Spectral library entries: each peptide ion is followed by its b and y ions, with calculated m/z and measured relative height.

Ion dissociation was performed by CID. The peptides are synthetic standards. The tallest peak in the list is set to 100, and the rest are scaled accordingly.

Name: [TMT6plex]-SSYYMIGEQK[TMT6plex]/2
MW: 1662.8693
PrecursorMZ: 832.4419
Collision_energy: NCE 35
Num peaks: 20
317.202 8 b1
376.276 23 y1
404.234 13 b2
504.334 42 y2
549.297 3 y7 2+
567.298 25 b3
633.377 12 y3
674.344 1 y9 2+
690.398 100 y4
730.361 48 b4
803.482 40 y5
861.401 52 b5
934.523 38 y6
974.485 57 b6
1031.507 15 b7
1097.586 37 y7
1160.550 38 b8
1260.650 16 y8
1288.608 15 b9
1347.682 15 y9

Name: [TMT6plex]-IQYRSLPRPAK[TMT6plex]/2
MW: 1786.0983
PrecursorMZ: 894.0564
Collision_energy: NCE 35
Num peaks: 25
343.254 21 b1
376.276 36 y1
447.313 5 y2
471.313 29 b2
544.366 100 y3
577.372 4 y8 2+
622.377 29 b8 2+
634.376 14 b3
658.904 14 y9 2+
670.904 16 b9 2+
700.467 7 y4
706.422 80 b10 2+
722.933 11 y10 2+
790.477 41 b4
797.519 75 y5
877.509 71 b5
910.604 39 y6
990.593 32 b6
997.636 84 y7
1087.646 5 b7
1153.737 5 y8
1243.747 43 b8
1316.800 5 y9
1411.837 14 b10
1444.859 4 y10

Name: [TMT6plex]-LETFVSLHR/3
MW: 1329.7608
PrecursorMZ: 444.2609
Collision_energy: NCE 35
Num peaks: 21
156.593 1 y2 2+
175.119 7 y1
213.135 3 y3 2+
256.651 13 y4 2+
306.185 22 y5 2+
312.178 21 y2
343.254 11 b1
379.719 6 y6 2+
425.262 28 y3
430.243 12 y7 2+
472.297 7 b2
494.764 3 y8 2+
512.294 100 y4
573.345 32 b3
578.832 9 b8 2+
611.362 28 y5
720.413 69 b4
758.431 1 y6
819.481 7 b5
906.513 1 b6
1019.597 2 b7

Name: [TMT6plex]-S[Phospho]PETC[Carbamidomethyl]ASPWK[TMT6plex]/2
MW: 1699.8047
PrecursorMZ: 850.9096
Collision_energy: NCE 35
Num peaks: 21
376.276 23 y1
397.169 43 b1
489.257 2 y6 2+
539.781 2 y7 2+
562.355 4 y2
604.303 2 y8 2+
623.264 17 b3
652.829 4 y9 2+
659.408 54 y3
724.312 13 b4
746.440 25 y4
817.477 37 y5
884.342 2 b5
955.379 8 b6
977.508 21 y6
1042.411 4 b7
1078.555 25 y7
1139.464 3 b8
1207.598 3 y8
1304.651 100 y9
1325.543 7 b9

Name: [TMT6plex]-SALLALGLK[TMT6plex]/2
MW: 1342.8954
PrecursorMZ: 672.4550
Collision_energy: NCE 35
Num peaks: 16
317.202 11 b1
376.276 37 y1
388.239 25 b2
489.360 20 y2
501.323 56 b3
546.381 100 y3
614.407 74 b4
659.465 55 y4
685.445 61 b5
730.502 62 y5
798.529 58 b6
843.586 46 y6
855.550 26 b7
956.671 19 y7
968.634 21 b8
1027.708 16 y8

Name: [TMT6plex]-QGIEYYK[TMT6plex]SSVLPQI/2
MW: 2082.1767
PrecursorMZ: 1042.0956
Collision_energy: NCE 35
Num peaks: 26
357.213 3 y3
358.229 2 b1
470.297 2 y4
528.334 4 b3
569.366 16 y5
656.398 2 y6
657.377 4 b4
670.884 1 b7 2+
714.400 4 b8 2+
743.430 2 y7
757.916 17 b9 2+
807.451 44 b10 2+
820.440 3 b5
863.993 100 b11 2+
912.519 6 b12 2+
976.548 25 b13 2+
983.504 2 b6
1100.688 2 y8
1340.761 2 b7
1426.814 1 y10
1427.793 3 b8
1514.826 1 b9
1555.857 2 y11
1613.894 6 b10
1725.962 2 y13
1726.978 18 b11

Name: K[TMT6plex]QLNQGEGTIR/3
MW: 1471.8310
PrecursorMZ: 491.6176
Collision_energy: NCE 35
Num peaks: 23
175.119 5 y1
243.666 10 b2 2+
288.203 7 y2
300.208 13 b3 2+
357.229 24 b4 2+
380.701 15 y7 2+
389.251 5 y3
421.258 100 b5 2+
437.723 23 y8 2+
446.272 42 y4
449.769 14 b6 2+
514.290 13 b7 2+
542.801 2 b8 2+
558.294 1 y10 2+
575.315 18 y5
593.325 3 b9 2+
599.408 27 b3
632.336 77 y6
649.867 8 b10 2+
713.451 10 b4
760.395 29 y7
874.438 14 y8
987.522 3 y9

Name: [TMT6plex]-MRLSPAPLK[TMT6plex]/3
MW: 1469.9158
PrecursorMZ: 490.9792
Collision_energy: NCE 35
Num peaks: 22
259.160 11 b2 2+
293.710 41 y3 2+
315.702 4 b3 2+
359.218 21 b4 2+
361.211 2 b1
376.276 54 y1
377.755 12 y5 2+
407.744 5 b5 2+
421.271 1 y6 2+
443.263 64 b6 2+
477.813 1 y7 2+
517.312 2 b2
548.331 15 b8 2+
555.863 1 y8 2+
586.413 92 y3
657.450 100 y4
717.428 2 b4
754.502 15 y5
841.534 4 y6
885.518 16 b6
954.619 1 y7
1095.655 1 b8

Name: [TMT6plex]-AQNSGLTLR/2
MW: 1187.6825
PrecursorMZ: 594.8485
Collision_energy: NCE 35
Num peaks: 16
175.119 22 y1
288.203 12 y2
301.207 36 b1
389.251 10 y3
429.266 30 b2
502.335 5 y4
543.309 32 b3
559.356 21 y5
630.341 25 b4
646.388 27 y6
687.362 58 b5
760.431 36 y7
800.446 100 b6
888.490 66 y8
901.494 92 b7
1014.578 62 b8

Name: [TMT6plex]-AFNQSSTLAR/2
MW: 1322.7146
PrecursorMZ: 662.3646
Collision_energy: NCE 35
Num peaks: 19
246.156 4 y2
274.164 2 y5 2+
301.207 50 b1
359.240 7 y3
448.276 48 b2
460.288 13 y4
512.265 1 y9 2+
547.320 19 y5
562.319 44 b3
634.352 36 y6
690.377 44 b4
762.410 31 y7
777.409 38 b5
864.441 26 b6
876.453 60 y8
965.489 58 b7
1023.522 100 y9
1078.573 44 b8
1149.610 73 b9